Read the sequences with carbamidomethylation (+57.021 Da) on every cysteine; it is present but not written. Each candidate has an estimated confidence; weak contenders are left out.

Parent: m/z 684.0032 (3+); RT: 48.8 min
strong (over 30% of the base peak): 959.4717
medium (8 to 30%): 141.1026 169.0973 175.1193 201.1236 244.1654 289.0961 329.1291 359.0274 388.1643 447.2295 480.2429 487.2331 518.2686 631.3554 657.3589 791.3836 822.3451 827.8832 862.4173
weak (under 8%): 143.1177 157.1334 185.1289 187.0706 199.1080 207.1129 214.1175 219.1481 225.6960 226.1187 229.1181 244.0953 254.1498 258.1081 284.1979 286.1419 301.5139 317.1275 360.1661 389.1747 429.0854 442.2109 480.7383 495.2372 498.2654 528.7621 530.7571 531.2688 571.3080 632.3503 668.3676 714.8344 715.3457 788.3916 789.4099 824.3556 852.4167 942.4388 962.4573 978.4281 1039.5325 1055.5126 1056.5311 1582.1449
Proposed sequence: VCGAVYDGVGIPACIASGQR, confident
Monoisotopic mass: 2048.9772 Da
Matched intensity: 59%
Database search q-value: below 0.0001
Protein match: Coproporphyrinogen III oxidase (hemG, A0ABY6IGT2)
Protein positions: 436-455
Species: Streptomyces peucetius
Stretches of unproven order: V1-G3, Y6-G8, V9-G10, S17-Q19
Peak identities:
| m/z | ion |
|---|---|
| 141.1026 | PA-28 internal |
| 157.1334 | IA-28 internal |
| 169.0973 | PA internal |
| 175.1193 | y(1) |
| 185.1289 | IA internal |
| 214.1175 | GVG internal |
| 289.0961 | CGA internal |
| 317.1275 | b(3) |
| 329.1291 | PAC internal |
| 388.1643 | b(4) |
| 442.2109 | IPAC internal |
| 447.2295 | y(4) |
| 480.2429 | y(9)^2 |
| 487.2331 | b(5) |
| 518.2686 | y(5) |
| 631.3554 | y(6) |
| 791.3836 | y(7) |
| 822.3451 | b(8) |
| 862.4173 | y(8) |
| 942.4388 | y(9)-17 |
| 959.4717 | y(9) |
| 978.4281 | b(10) |

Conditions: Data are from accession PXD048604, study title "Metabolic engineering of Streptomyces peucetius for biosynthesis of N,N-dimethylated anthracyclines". Organism(s): Streptomyces peucetius subsp. caesius. Proteins were cut into peptides with trypsin. The instrument was Q Exactive HF, and the fragmentation method was HCD.